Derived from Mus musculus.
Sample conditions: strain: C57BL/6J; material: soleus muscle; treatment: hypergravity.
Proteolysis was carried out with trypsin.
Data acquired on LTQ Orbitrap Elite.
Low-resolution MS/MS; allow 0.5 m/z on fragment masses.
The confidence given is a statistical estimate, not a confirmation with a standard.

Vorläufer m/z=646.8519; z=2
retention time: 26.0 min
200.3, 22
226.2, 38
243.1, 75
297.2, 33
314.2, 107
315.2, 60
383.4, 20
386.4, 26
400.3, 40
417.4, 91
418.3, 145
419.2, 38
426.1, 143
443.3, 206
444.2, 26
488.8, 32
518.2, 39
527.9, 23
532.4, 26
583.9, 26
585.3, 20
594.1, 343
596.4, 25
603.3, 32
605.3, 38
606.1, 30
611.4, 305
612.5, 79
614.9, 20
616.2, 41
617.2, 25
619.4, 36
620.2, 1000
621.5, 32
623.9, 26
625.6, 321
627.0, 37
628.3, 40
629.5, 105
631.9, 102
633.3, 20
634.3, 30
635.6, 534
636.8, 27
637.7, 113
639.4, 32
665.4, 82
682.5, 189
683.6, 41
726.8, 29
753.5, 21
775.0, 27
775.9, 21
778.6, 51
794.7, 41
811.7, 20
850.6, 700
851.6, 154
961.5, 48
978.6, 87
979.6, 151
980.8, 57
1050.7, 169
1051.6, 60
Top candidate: [Carbamyl]-AKAEPAAPQAPAK
Match probability: 70%
Also possible: AK[Carbamyl]AEPAAPQAPAK, 20%
Protein match: Myosin light chain 6B (Myl6b, Q8CI43) | Position in protein: 33-45 | Observed mass: 1291.689 Da
Identified fragments for the first candidate: 200.3 (y2-18), 226.2 (b2-17), 314.2 (b3), 386.4 (y4), 426.1 (y9^2), 443.3 (b4), 444.2 (b4 M+1), 611.4 (y6), 612.5 (y6 M+1), 637.7 (parent-18^2), 665.4 (b7-17 or y7-17), 682.5 (y7 or b7), 753.5 (y8), 850.6 (y9), 851.6 (y9 M+1), 978.6 (b10), 979.6 (y10), 1050.7 (y11), 1051.6 (y11 M+1)